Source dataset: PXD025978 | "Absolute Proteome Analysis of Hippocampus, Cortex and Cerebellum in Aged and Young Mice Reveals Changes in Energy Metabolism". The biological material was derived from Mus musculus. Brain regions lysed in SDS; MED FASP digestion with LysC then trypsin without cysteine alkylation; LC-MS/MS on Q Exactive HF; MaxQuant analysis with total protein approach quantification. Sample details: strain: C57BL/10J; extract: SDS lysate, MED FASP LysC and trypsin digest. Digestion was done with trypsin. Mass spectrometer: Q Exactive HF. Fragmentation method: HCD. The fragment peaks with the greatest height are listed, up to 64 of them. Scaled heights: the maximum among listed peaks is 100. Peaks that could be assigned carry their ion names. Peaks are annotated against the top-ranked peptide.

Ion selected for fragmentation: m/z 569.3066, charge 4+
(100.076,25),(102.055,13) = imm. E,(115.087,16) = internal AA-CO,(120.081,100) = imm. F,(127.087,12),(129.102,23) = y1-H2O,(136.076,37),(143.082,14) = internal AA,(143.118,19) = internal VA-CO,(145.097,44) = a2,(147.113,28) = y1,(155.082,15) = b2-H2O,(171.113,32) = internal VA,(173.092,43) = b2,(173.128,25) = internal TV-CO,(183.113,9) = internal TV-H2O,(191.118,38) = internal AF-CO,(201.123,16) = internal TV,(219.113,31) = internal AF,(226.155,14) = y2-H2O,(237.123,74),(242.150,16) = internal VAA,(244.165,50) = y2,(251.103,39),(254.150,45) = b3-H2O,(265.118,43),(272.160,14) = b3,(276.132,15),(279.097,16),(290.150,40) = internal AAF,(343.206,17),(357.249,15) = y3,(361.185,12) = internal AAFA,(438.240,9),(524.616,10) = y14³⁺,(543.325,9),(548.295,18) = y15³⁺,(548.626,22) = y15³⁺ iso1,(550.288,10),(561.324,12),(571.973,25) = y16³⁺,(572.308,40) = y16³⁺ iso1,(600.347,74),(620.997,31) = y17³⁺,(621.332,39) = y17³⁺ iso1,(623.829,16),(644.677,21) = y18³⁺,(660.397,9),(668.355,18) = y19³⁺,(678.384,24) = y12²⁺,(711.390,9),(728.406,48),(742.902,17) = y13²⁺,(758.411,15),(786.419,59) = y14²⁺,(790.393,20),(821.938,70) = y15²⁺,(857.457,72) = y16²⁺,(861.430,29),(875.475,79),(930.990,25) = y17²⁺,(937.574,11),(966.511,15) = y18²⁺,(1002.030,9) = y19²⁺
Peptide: ATVAAFAASEGHSHPRVVELPK
Probability correct: 99%
Lower-ranked matches: n/a
Modifications: none | Calculated mass: 2273.1917 Da | Backbone bonds with an ion: 12 of 21 | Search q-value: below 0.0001 | Measured neutral mass: 2273.197 Da | Stretches of unproven order: A1-T2, G11-E19
Apparently also in the isolation window: TYFQGSLPAR [z=2] - b2 265.118, y5 543.325, y6 600.347, y7 728.406, y8 875.475